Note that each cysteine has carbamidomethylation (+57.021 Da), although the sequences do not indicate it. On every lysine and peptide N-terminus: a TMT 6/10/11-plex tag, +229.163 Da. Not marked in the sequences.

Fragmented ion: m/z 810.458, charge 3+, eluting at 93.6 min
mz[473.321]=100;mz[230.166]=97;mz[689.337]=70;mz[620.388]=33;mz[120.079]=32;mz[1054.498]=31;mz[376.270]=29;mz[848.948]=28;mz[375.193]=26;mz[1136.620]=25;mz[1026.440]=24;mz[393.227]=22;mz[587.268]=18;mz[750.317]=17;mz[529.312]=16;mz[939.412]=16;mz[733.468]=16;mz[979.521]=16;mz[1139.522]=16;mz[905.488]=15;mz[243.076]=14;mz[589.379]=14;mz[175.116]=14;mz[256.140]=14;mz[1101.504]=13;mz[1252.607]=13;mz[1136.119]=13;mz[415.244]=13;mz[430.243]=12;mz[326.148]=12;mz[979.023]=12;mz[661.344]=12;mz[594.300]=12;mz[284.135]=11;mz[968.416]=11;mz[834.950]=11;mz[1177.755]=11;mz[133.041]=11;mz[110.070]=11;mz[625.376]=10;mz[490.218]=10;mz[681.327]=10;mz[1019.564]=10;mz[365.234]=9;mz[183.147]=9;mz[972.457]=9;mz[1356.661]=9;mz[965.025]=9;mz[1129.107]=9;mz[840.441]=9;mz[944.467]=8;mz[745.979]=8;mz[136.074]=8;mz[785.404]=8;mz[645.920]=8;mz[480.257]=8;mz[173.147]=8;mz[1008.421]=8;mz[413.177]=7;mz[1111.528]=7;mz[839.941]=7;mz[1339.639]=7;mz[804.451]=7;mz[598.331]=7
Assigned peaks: 376.270 y1; 473.321 y2; 620.388 y3; 733.468 y4; 1177.755 y6; 589.379 y6^2; 645.920 y7^2; 745.979 y9^2; 393.227 b1; 480.257 b2; 594.300 b3; 681.327 b4; 939.412 b6; 1026.440 b7; 1139.522 b8; 1252.607 b9; 1339.639 b10; 848.948 b11^2; 905.488 b12^2; 979.023 b13^2; 839.941 b11-H2O^2; 840.441 b11-NH3^2; 365.234 a1; 1111.528 a8; 804.451 p-H2O^3; 120.079 Imm-F; 136.074 Imm-Y; 230.166 tag ion; 979.521 b13^2 isotope
Proposed sequence: YSNSEESLLSKLFPK
Est. probability: 0.99
Mods: only the fixed ones
Calculated monoisotopic mass: 2428.3822 Da
Intensity explained: 55%
Bonds covered: 13 of 14
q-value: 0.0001
Taxon: Mus musculus
Order not shown by the fragments: none

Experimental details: The specimen is from Mus musculus. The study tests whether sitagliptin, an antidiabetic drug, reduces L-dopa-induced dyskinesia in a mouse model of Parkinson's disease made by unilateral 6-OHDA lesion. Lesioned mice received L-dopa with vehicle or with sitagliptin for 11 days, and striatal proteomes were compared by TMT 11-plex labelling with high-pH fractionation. Recorded for this sample: run type: fraction series; material: striatum; mixed conditions: vehicle + L-dopa and sitagliptin + L-dopa; fraction: fraction 01. Protease for the digest: trypsin. Spectra were acquired by HCD fragmentation; the instrument was Orbitrap Exploris 240.